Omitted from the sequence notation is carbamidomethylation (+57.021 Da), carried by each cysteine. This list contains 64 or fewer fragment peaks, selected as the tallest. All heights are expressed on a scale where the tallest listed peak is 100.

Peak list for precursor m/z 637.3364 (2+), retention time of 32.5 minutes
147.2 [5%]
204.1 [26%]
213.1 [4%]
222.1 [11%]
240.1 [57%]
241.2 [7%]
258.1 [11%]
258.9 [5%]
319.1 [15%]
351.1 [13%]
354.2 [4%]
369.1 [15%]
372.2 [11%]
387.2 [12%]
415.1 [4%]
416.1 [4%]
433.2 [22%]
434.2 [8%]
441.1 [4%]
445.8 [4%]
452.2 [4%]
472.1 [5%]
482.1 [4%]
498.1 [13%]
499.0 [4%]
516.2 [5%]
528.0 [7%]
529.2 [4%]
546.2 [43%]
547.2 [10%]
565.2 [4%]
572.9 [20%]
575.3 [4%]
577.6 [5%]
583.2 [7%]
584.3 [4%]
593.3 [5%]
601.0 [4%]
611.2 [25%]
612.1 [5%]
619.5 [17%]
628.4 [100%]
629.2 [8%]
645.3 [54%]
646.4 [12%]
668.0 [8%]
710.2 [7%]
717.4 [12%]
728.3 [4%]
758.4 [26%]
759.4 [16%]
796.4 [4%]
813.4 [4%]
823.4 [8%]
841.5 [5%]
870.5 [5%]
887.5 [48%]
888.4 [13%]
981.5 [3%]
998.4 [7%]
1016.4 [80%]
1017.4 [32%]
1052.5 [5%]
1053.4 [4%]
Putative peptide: EKEEIVLNDGK
Certainty: high, 99%
Mass error: +1.6 ppm
Explained intensity: 76%
Bond coverage: 10 of 10
Protein: Copper amine oxidase domain protein (HMPREF0389_01546, D6GTV7)
Position in protein: 510-520
Species: Filifactor alocis
Order taken from the database: none
Fragment ions: 147.2 y1, 204.1 y2, 319.1 y3, 433.2 y4, 546.2 y5, 645.3 y6, 758.4 y7, 887.5 y8, 1016.4 y9, 572.9 y10(2+), 258.1 b2, 387.2 b3, 516.2 b4, 728.3 b6, 841.5 b7, 415.1 y4-H2O, 416.1 y4-NH3, 870.5 y8-NH3, 998.4 y9-H2O, 240.1 b2-H2O, 369.1 b3-H2O, 498.1 b4-H2O, 823.4 b7-H2O, 1052.5 b9-H2O, 628.4 prec-H2O(2+), 434.2 y4 iso1, 499.0 b4-H2O iso1, 547.2 y5 iso1, 646.4 y6 iso1, 759.4 y7 iso1, 888.4 y8 iso1, 1017.4 y9 iso1

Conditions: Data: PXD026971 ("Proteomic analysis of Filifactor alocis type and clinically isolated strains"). The analysed material came from Filifactor alocis. Digest: trypsin. Spectra were recorded on Orbitrap Fusion using HCD fragmentation. Low-resolution MS/MS; allow 0.5 m/z on fragment masses.